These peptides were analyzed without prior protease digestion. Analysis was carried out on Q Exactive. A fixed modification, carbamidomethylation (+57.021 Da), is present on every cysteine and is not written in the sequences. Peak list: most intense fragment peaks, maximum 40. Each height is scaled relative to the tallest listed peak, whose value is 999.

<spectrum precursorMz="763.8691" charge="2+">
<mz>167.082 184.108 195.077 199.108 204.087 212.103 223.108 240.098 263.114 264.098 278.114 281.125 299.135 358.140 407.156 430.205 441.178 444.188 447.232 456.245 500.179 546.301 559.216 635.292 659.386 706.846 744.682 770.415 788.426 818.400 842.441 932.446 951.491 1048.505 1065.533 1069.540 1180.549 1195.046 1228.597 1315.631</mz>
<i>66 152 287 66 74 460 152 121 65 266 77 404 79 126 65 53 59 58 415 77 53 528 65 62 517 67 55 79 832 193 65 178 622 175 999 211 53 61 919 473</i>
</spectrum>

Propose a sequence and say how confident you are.
* NPSYNYEIVNRAS	0.99

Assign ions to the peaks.
a2 at 184.108; b2-NH3 at 195.077; b2 at 212.103; internal YN at 278.114; b3-H2O at 281.125; b3 at 299.135; internal NYE at 407.156; y4-NH3 at 430.205; internal YNY at 441.178; b4-H2O at 444.188; y4 at 447.232; internal EIVN at 456.245; y5 at 546.301; b5-NH3 at 559.216; y6 at 659.386; y12²⁺ at 706.846; y7-H2O at 770.415; y7 at 788.426; y8 at 951.491; y9-NH3 at 1048.505; y9 at 1065.533; y10 at 1228.597; y11 at 1315.631

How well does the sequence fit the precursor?
Calculation gives m/z 763.8653, hence an error of +4.9 ppm.

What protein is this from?
Cytoplasmic dynein 1 heavy chain 1 (Dync1h1, Q9JHU4, Mus musculus), residues 3372 to 3384.

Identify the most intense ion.
The signal at m/z 1065.533 is annotated y9: the last 9 residues (NYEIVNRAS), charge 1+.

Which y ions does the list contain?
y4, y5, y6, y7, y8, y9, y10, y11 and y12.